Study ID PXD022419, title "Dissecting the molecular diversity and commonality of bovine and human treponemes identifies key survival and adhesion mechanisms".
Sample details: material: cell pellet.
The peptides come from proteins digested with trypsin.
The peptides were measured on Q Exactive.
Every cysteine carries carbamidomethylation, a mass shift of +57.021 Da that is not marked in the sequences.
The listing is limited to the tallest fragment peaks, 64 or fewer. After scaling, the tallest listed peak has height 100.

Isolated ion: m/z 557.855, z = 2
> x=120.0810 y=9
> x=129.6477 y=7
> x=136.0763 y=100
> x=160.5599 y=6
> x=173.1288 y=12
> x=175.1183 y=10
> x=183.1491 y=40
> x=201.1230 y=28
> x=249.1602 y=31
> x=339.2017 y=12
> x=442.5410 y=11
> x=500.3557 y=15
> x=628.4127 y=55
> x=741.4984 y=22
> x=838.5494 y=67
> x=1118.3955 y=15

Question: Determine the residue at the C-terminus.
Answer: Arginine (R).

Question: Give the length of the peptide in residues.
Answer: 9 residues.

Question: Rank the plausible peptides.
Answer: LYPLQIVLR - firm, 99%

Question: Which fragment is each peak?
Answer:
immonium Y: 136.0763
y1+: 175.1183
a2+: 249.1602
internal PLQ: 339.2017
y4+: 500.3557
y5+: 628.4127
y6+: 741.4984
y7+: 838.5494

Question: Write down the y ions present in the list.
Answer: y1, y4, y5, y6 and y7.

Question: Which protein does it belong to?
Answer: ABC transmembrane type-1 domain-containing protein (HMPREF9195_01130, A0AA87NQW3, Treponema medium), residues 238 to 246.

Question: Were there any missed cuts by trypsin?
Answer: The peptide contains none.

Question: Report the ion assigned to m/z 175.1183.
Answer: m/z 175.1183 is identified as y1+, representing the last residue (R), charge 1+.